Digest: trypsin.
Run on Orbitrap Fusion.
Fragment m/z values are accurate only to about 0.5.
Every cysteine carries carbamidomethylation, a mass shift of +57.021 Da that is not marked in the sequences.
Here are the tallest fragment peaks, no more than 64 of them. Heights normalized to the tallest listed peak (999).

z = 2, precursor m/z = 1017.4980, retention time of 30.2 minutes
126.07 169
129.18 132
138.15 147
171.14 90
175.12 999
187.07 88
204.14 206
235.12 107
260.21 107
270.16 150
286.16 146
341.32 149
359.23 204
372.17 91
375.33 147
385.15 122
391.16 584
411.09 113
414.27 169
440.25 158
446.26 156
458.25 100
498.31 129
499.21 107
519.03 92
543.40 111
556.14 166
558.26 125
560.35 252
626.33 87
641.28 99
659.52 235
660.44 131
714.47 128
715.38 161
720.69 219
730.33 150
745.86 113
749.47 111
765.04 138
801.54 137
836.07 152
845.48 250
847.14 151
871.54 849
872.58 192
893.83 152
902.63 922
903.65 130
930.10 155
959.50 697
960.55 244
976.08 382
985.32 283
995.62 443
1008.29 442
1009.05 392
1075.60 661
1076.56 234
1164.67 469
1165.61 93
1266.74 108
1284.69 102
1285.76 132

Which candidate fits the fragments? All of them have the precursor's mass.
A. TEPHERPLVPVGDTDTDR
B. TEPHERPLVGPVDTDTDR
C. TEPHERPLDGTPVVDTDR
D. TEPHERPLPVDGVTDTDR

Which one? C, TEPHERPLDGTPVVDTDR. Number of matched b and y ions: 11 for A, 11 for B, 13 for C and 11 for D.

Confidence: 0.99
Interpreted peaks:
175.12,y1
391.16,y3
765.04,b14²⁺
801.54,y7
902.63,y8 or y16²⁺
959.50,y9
960.55,b8
1008.29,p-H2O²⁺
1075.60,b9
1076.56,b9 M+1
1284.69,y12